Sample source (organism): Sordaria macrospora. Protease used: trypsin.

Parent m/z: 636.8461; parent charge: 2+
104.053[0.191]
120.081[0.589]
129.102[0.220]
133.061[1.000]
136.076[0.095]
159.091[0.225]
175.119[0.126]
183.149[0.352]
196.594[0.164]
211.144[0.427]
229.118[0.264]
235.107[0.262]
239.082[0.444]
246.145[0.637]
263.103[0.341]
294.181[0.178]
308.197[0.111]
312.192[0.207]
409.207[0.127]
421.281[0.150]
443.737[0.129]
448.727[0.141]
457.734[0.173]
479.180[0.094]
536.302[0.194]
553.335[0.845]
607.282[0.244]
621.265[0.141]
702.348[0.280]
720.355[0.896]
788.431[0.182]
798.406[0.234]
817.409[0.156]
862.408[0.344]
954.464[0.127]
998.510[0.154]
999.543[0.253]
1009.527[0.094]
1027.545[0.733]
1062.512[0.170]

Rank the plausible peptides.
FDTDKLPPILN
Confidence in the match: secure

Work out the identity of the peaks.
133.061 is y1 | 720.355 is b6 | 553.335 is y5 | 1027.545 is b9 | 246.145 is y2 | 120.081 is F immonium | 211.144 is internal LP | 183.149 is internal LP-CO | 263.103 is b2 | 702.348 is b6-H2O | 229.118 is y2-NH3 | 235.107 is a2 | 457.734 is b8(2+) | 817.409 is b7 | 421.281 is internal LPPI | 448.727 is b8-H2O(2+) | 409.207 is b7(2+) | 308.197 is internal LPP | 479.180 is b4 | 1009.527 is b9-H2O

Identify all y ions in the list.
y1, y2 and y5.

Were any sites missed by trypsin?
1, located after K5.

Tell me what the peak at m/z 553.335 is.
The m/z 553.335 peak is y5, meaning the last 5 residues (PPILN), charge 1+.